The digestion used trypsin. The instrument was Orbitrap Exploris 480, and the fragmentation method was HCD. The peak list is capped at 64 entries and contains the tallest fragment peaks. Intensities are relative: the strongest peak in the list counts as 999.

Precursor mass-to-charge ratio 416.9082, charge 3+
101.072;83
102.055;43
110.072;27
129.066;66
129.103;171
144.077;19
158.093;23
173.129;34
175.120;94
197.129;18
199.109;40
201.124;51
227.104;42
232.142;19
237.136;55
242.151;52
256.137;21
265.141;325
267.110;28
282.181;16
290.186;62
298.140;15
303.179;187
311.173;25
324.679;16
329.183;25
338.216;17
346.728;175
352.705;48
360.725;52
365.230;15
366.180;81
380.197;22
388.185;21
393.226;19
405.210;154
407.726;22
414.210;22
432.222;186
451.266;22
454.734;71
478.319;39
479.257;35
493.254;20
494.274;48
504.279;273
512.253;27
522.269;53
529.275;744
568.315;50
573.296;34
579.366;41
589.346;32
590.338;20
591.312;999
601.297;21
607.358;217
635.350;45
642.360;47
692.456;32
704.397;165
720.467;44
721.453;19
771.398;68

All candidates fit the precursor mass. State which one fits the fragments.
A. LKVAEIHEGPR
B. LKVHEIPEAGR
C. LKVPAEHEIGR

Candidate B.

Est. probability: 99%
Interpreted peaks:
102.06,imm. E
110.07,imm. H
158.09,y1-NH3
175.12,y1
199.11,internal PE-CO
227.10,internal PE
232.14,y2
237.14,internal VH
256.14,y5-H2O^2
265.14,y5^2
267.11,internal HE
298.14,internal PEA
303.18,y3
360.73,b6^2
365.23,internal KVH
366.18,internal VHE
380.20,internal HEI
414.21,y4-H2O
432.22,y4
454.73,y8^2
478.32,b4
494.27,internal KVHE
512.25,y5-NH3
529.28,y5
568.32,y10^2
579.37,a5
589.35,b5-H2O
590.34,b5-NH3
607.36,b5
642.36,y6
771.40,y7
Further peaks fit a co-eluting peptide: GAISVTER/2 at m/z 416.73, with b2 129.07, b3 242.15, b4 329.18, y3 405.21, y4 504.28, y5 591.31, y6 704.40